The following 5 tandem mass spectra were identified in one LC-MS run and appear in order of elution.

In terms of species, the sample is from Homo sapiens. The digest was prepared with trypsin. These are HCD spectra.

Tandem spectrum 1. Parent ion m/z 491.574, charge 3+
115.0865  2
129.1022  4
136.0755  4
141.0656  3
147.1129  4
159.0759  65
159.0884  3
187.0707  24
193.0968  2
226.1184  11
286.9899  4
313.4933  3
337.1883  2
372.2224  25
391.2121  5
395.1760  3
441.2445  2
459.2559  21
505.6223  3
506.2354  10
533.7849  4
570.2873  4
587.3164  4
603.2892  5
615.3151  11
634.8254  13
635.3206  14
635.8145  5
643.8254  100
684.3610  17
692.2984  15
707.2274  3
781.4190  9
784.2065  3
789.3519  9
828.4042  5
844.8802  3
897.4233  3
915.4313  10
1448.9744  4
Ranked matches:
1. DAGYREPPQSPQK - 99%
Monoisotopic mass: 1471.7056 Da | Source protein: NFAT activation molecule 1 (NFAM1, Q8NET5) | Species: Homo sapiens
Annotated peaks: y1 (147.1129) | y3 (372.2224) | y4 (459.2559) | y5 (587.3164) | y6 (684.3610) | y7 (781.4190) | y7^2+ (391.2121) | y9^2+ (533.7849) | y10^2+ (615.3151) | y11^2+ (643.8254) | b2 (187.0707) | b6 (692.2984) | b7 (789.3519) | b7^2+ (395.1760) | y1-H2O (129.1022) | y4-H2O (441.2445) | y5-NH3 (570.2873) | y11-H2O^2+ (634.8254) | y11-NH3^2+ (635.3206) | a2 (159.0759) | internal PQ (226.1184) | internal GYRE (506.2354) | imm Y (136.0755)

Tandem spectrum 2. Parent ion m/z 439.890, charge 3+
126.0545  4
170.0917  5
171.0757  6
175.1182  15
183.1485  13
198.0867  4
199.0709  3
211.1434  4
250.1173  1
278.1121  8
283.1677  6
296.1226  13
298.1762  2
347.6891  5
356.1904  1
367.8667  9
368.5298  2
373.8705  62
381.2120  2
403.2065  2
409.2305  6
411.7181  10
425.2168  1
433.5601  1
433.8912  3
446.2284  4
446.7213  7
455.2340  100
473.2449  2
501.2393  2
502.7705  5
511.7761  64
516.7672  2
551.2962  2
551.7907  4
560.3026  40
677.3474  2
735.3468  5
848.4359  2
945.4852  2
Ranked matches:
1. [-17.0265]-QSPLSQERPHR - 99%
Monoisotopic mass: 1316.6585 Da | Source protein: NFAT activation molecule 1 (NFAM1, Q8NET5) | Species: Homo sapiens
Annotated peaks: y1 (175.1182) | y3 (409.2305) | y4^2+ (283.1677) | y5^2+ (347.6891) | y6^2+ (411.7181) | y7^2+ (455.2340) | y8^2+ (511.7761) | y9^2+ (560.3026) | y9^3+ (373.8705) | b2 (199.0709) | b3 (296.1226) | y5-NH3 (677.3474) | y6-NH3^2+ (403.2065) | y7-NH3^2+ (446.7213) | y8-H2O^2+ (502.7705) | y9-H2O^2+ (551.2962) | y9-NH3^2+ (551.7907) | b3-H2O (278.1121) | a2 (171.0757) | parent-H2O^3+ (433.8912) | internal PL-CO (183.1485) | internal PL (211.1434) | internal SPL (298.1762) | internal SQER (501.2393)

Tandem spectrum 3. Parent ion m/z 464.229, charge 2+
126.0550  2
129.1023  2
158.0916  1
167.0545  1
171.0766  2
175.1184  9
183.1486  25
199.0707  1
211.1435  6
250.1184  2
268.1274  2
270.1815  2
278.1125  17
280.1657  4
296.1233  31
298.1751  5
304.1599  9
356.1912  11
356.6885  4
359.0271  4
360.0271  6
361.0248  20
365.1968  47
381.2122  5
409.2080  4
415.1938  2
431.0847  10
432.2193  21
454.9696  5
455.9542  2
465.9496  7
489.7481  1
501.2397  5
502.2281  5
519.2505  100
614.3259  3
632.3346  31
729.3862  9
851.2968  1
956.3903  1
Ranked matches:
1. [-17.0265]-QSPLSQER - 99%
Monoisotopic mass: 926.4458 Da | Source protein: NFAT activation molecule 1 (NFAM1, Q8NET5) | Species: Homo sapiens
Annotated peaks: y1 (175.1184) | y2 (304.1599) | y3 (432.2193) | y4 (519.2505) | y5 (632.3346) | y6 (729.3862) | y6^2+ (365.1968) | b2 (199.0707) | b3 (296.1233) | b4 (409.2080) | y1-NH3 (158.0916) | y3-NH3 (415.1938) | y4-H2O (501.2397) | y4-NH3 (502.2281) | y5-H2O (614.3259) | y6-H2O^2+ (356.1912) | b3-H2O (278.1125) | a2 (171.0766) | a3 (268.1274) | a4 (381.2122) | internal PL-CO (183.1486) | internal PL (211.1435) | internal SPL-H2O (280.1657) | internal SPL (298.1751)

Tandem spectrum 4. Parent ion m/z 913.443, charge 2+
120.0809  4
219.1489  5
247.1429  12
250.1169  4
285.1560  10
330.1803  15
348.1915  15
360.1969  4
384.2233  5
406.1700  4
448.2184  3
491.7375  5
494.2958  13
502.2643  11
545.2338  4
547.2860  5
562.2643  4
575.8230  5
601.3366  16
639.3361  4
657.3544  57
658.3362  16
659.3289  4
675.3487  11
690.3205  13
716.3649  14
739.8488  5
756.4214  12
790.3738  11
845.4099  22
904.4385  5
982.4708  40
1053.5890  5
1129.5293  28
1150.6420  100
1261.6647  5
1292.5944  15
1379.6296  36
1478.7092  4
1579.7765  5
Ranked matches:
1. VFTVSYFHEDLQGQR - 99%
Monoisotopic mass: 1824.8795 Da | Source protein: NFAT activation molecule 1 (NFAM1, Q8NET5) | Species: Homo sapiens
Annotated peaks: y3 (360.1969) | y5 (601.3366) | y6 (716.3649) | y7 (845.4099) | y8 (982.4708) | y8^2+ (491.7375) | y9 (1129.5293) | y10 (1292.5944) | y11 (1379.6296) | y11^2+ (690.3205) | y12 (1478.7092) | y12^2+ (739.8488) | y13^2+ (790.3738) | b2 (247.1429) | b3 (348.1915) | b3-H2O (330.1803) | a2 (219.1489) | parent-H2O^2+ (904.4385) | imm F (120.0809)

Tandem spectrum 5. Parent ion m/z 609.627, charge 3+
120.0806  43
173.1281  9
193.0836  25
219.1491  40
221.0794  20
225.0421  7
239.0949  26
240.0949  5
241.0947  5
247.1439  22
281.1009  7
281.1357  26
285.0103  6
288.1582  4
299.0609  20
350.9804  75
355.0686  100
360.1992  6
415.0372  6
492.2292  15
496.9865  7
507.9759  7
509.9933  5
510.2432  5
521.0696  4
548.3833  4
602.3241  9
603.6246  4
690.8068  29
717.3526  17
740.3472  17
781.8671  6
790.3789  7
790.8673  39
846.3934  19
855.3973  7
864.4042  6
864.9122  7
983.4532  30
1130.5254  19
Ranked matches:
1. VFTVSYFHEDLQ[+0.9840]GQR - 95%
Monoisotopic mass: 1825.8635 Da | Source protein: NFAT activation molecule 1 (NFAM1, Q8NET5) | Species: Homo sapiens
Annotated peaks: y3 (360.1992) | y5 (602.3241) | y6 (717.3526) | y7 (846.3934) | y8 (983.4532) | y8^2+ (492.2292) | y9 (1130.5254) | y11^2+ (690.8068) | y12^2+ (740.3472) | y13^2+ (790.8673) | y14^2+ (864.4042) | b2 (247.1439) | y13-H2O^2+ (781.8671) | y14-H2O^2+ (855.3973) | a2 (219.1491) | parent-H2O^3+ (603.6246) | imm F (120.0806) | y14^2+ isotope (864.9122)